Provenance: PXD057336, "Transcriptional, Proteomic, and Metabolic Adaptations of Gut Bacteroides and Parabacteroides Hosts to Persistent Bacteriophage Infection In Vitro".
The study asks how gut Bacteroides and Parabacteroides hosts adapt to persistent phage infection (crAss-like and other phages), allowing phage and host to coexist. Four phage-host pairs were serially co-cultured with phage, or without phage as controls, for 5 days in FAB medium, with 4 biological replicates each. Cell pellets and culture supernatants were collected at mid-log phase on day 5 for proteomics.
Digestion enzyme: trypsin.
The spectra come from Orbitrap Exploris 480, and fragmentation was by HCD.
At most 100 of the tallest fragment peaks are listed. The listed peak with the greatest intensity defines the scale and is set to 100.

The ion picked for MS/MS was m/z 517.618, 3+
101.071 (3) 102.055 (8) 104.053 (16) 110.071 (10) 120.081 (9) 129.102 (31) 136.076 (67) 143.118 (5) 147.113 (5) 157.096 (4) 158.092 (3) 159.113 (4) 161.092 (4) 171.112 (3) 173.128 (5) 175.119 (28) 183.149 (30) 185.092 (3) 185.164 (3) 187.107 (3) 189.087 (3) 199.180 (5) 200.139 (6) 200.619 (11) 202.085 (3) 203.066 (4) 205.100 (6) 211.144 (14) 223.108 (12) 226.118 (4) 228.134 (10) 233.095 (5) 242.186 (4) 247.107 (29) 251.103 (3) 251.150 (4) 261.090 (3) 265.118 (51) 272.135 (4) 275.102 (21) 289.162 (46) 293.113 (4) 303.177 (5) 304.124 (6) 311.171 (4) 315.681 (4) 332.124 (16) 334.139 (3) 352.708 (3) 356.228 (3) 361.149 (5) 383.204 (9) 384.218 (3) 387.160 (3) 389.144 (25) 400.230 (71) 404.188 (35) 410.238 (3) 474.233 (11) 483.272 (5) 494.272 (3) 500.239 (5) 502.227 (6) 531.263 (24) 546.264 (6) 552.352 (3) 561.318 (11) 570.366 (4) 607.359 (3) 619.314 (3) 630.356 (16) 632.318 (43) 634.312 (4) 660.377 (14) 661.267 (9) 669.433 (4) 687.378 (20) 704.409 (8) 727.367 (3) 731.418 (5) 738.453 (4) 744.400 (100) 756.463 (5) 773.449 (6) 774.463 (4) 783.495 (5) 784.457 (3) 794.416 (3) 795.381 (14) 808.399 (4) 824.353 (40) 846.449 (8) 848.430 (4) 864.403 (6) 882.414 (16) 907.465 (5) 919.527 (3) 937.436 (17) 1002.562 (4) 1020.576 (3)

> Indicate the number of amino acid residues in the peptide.
Length: 13 residues.

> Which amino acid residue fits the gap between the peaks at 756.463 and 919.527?
That is a gap of 163.064, so it matches tyrosine (Y) (residue mass 163.063).

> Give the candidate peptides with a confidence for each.
#1 LKNLTVSYTMPQR, confident

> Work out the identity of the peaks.
101.071 Imm-Q, 104.053 Imm-M, 136.076 Imm-Y, 158.092 y1-NH3+, 175.119 y1+, 200.619 y3++, 242.186 b2+, 303.177 y2+, 356.228 b3+, 383.204 y3-NH3+, 400.230 y3+, 531.263 y4+, 552.352 b5-H2O+, 570.366 b5+, 632.318 y5+, 669.433 b6+, 738.453 b7-H2O+, 756.463 b7+, 795.381 y6+, 864.403 y7-H2O+, 882.414 y7+, 919.527 b8+, 1002.562 b9-H2O+, 1020.576 b9+